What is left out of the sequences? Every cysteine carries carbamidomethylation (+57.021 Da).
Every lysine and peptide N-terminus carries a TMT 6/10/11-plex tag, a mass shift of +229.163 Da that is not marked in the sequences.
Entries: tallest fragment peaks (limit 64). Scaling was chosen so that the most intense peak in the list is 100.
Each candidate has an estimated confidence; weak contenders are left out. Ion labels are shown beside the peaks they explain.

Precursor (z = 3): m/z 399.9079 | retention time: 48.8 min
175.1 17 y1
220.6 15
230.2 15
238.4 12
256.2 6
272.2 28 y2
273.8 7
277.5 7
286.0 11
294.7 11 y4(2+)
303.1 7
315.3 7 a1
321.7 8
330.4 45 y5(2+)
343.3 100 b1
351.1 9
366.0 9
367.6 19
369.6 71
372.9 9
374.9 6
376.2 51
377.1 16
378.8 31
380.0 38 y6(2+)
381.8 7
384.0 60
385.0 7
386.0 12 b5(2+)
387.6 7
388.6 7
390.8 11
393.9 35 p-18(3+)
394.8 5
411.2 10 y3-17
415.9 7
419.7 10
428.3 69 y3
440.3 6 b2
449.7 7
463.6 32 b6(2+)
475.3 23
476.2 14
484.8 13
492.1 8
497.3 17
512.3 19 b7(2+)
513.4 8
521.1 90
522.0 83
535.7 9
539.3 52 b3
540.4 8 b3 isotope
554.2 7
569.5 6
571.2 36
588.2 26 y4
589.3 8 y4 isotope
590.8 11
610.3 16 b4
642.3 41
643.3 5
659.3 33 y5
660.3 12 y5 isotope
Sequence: LPVACRPR (high, 99%)
Monoisotopic mass: 1196.7015 Da | Precursor mass error: +0.3 ppm | Explained intensity: 42% | Bond coverage: 7 of 7 | From protein: SHSP domain-containing protein (PAPYR_4162, A0ABQ8UQZ0) | Location: 255-262 | Measured neutral mass: 1196.702 Da

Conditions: Sampled organism(s): Paratrimastix pyriformis. Conditions of this sample: material: cells; tmt channels: differential centrifugation subcellular fractions (LOPIT). Digested with trypsin. Spectra from Orbitrap Fusion, fragmentation method CID. Fragment masses are of low resolution, good to about 0.5 m/z.